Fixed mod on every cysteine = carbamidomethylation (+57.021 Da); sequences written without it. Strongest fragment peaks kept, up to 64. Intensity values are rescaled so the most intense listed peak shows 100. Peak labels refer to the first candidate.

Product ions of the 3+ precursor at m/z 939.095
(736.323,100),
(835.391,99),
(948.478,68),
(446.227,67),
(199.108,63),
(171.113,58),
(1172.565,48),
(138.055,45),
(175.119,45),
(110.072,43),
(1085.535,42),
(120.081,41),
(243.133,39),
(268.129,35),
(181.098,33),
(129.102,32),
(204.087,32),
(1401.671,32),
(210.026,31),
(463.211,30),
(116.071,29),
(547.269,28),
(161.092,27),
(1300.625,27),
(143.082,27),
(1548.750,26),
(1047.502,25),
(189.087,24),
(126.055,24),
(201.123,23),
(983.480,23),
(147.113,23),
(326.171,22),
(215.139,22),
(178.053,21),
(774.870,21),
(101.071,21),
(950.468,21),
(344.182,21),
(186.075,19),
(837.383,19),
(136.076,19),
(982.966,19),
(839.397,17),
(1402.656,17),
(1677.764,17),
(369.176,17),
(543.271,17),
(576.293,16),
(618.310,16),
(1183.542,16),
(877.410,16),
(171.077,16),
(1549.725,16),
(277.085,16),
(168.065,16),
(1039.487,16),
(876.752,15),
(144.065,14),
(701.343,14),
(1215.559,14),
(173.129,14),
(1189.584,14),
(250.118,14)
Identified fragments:
736.323 y5
835.391 y6
948.478 y7
199.108 internal-TP
171.113 internal-TP-CO
1172.565 y9
175.119 y1
110.072 imm. H
1085.535 y8
120.081 imm. F
243.133 internal-LE
268.129 b3-H2O
181.098 internal-TP-H2O
1401.671 y11
463.211 y3
161.092 a2
1300.625 y10
1548.750 y12
1047.502 y17++
189.087 b2
201.123 internal-SL
215.139 internal-LE-CO
774.870 y12++
101.071 imm. Q
982.966 y16++
839.397 y13++
369.176 b4-H2O
543.271 y8++
576.293 y4
171.077 b2-H2O
277.085 internal-M[Oxidation]E
701.343 y11++
173.129 internal-SL-CO
Top candidate: STPTSTM[Oxidation]ESSLEFTQSHLVCLCQR
Match probability: 99%
Formula: C115H187N33O43S3; Backbone bonds with an ion: 15 of 23; Organism: Homo sapiens; Observed mass: 2814.263 Da; Residues whose order the peaks leave open: S1-T2, P3-M7, S9-L11, C22-Q23

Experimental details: The sample originates from Homo sapiens. Cleavage enzyme: trypsin. Ion dissociation was performed by HCD.